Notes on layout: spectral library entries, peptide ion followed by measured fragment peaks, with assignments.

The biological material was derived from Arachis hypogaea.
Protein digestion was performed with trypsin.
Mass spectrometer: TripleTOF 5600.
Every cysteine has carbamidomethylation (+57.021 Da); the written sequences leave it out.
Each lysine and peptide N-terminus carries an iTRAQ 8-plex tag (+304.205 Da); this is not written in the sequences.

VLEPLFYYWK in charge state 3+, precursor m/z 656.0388
[132.080,6]
[136.076,100] <Imm-Y>
[143.104,12]
[145.106,11]
[147.109,12]
[149.116,6]
[159.093,33] <Imm-W>
[163.112,6]
[170.061,6]
[183.150,9] <internal PL-CO>
[187.092,6]
[199.107,6]
[201.180,41]
[211.143,7] <internal PL>
[219.193,23]
[221.197,9]
[223.202,7]
[233.130,6]
[255.090,6]
[259.092,12]
[283.143,11]
[299.134,7]
[300.158,6]
[305.216,14]
[310.687,6] <y2-NH3²⁺>
[311.144,6]
[358.211,6] <internal PLF>
[376.281,13] <a1>
[396.197,8]
[403.287,6]
[404.276,90] <b1>
[419.249,6]
[450.309,6]
[451.314,69] <y1>
[517.345,21]
[517.368,26] <b2>
[532.328,5]
[548.375,6]
[566.329,10]
[590.329,6]
[590.350,6]
[618.408,14] <a3>
[637.383,32]
[637.406,25] <y2>
[638.394,7]
[646.398,86]
[646.416,43] <b3>
[646.432,19]
[680.408,6]
[743.430,7]
[743.464,15] <b4>
[753.415,7]
[800.430,9]
[800.457,14] <y3>
[828.523,6]
[828.557,7]
[856.534,40] <b5>
[856.562,18]
[963.520,7] <y4>
[975.639,9]
[1003.564,5]
[1003.605,18] <b6>
[1003.624,10]
[1003.645,10]
Estimated confidence: 0.99

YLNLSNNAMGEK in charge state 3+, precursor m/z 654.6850
[110.075,31]
[136.078,39] <Imm-Y>
[141.098,26]
[143.105,21]
[145.105,52]
[147.105,27]
[159.109,30]
[163.118,26]
[175.120,25]
[201.183,57]
[203.184,30]
[219.191,47]
[228.124,21]
[255.100,26]
[259.089,30]
[310.138,18]
[323.227,37]
[348.203,17]
[370.135,17]
[376.244,26]
[401.185,17]
[418.289,21]
[440.291,18] <a1>
[451.316,100] <y1>
[468.254,30] <y6-H2O²⁺>
[468.285,43] <b1>
[543.265,25]
[550.294,17]
[564.398,17]
[579.381,23]
[581.338,30]
[581.377,21]
[596.284,21]
[619.379,17] <y3-H2O>
[636.387,21]
[637.362,74]
[637.391,78] <y3>
[650.351,17]
[678.386,18] <b3-NH3>
[683.393,18]
[695.367,21]
[695.407,87] <b3>
[696.387,23]
[768.405,23]
[770.416,18]
[808.498,25] <b4>
[809.475,28]
[811.404,17]
[877.475,43]
[877.553,18]
[895.513,47] <b5>
[910.521,19]
[917.467,18]
[935.505,17] <y6-H2O>
[953.472,18]
[1006.534,27]
[1009.577,34] <b6>
[1010.548,22]
[1050.568,25]
[1123.572,23]
[1123.602,17] <b7>
[1162.652,18]
[1194.648,68] <b8>
[1637.836,17]
Estimated confidence: 0.99

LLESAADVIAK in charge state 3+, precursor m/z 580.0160
[129.102,13]
[130.066,19]
[132.079,13]
[136.076,56]
[138.037,22]
[141.099,24]
[143.102,22]
[145.098,17]
[145.107,26]
[147.110,19]
[159.093,51]
[160.088,13]
[187.108,16]
[201.181,69]
[203.184,30]
[205.188,13]
[219.192,55]
[221.194,17]
[251.111,11]
[255.089,13]
[257.093,15]
[259.095,31]
[304.171,16]
[305.207,12]
[305.209,32]
[349.239,12]
[362.225,19]
[366.130,17]
[376.249,12]
[390.301,12] <a1>
[418.282,58]
[418.299,83] <b1>
[433.278,12]
[451.304,46]
[451.323,48] <y1>
[461.297,11]
[522.354,51] <y2>
[523.340,14]
[531.370,23]
[531.389,24] <b2>
[532.331,11]
[547.299,22]
[548.288,100]
[548.306,70]
[562.351,12]
[619.354,14]
[635.449,15] <y3>
[636.393,23]
[647.341,32]
[647.372,21]
[647.388,19]
[660.412,27] <b3>
[718.415,15]
[729.435,24] <b4-H2O>
[746.410,14]
[746.434,20]
[747.464,23] <b4>
[818.487,19] <b5>
[1004.522,20]
[1004.544,13]
[1004.562,27] <b7>
[1004.591,16]
[1005.544,25]
[1111.539,16]
Estimated confidence: 0.99